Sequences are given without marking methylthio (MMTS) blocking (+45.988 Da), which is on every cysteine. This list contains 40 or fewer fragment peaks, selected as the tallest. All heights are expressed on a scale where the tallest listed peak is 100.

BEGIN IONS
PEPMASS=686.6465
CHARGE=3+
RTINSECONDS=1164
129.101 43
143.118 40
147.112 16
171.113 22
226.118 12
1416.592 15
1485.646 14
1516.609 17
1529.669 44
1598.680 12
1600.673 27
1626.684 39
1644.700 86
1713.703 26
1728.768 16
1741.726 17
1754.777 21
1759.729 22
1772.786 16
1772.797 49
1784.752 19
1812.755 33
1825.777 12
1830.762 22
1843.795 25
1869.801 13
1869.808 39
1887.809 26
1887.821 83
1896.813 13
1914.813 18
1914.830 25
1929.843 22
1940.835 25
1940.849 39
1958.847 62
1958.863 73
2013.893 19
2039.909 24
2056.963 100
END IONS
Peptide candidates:
1. VADKDIEMYSHGQATQVK + a calcium ion in place of two protons (+37.947 Da) (site open) (prob. 40%)
Fragment annotation: 129.101 -> y1-H2O; 143.118 -> a2; 147.112 -> y1; 171.113 -> b2; 1416.592 -> y12; 1529.669 -> y13; 1626.684 -> y14-H2O; 1644.700 -> y14; 1754.777 -> y15-H2O; 1772.797 -> y15; 1784.752 -> a16; 1812.755 -> b16; 1869.808 -> y16-H2O; 1887.821 -> y16; 1940.849 -> y17-H2O; 1958.863 -> y17

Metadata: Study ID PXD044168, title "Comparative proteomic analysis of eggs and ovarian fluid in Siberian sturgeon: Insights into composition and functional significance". The material is from Acipenser baerii. The digestion used trypsin. For these measurements the instrument was Orbitrap Exploris 480.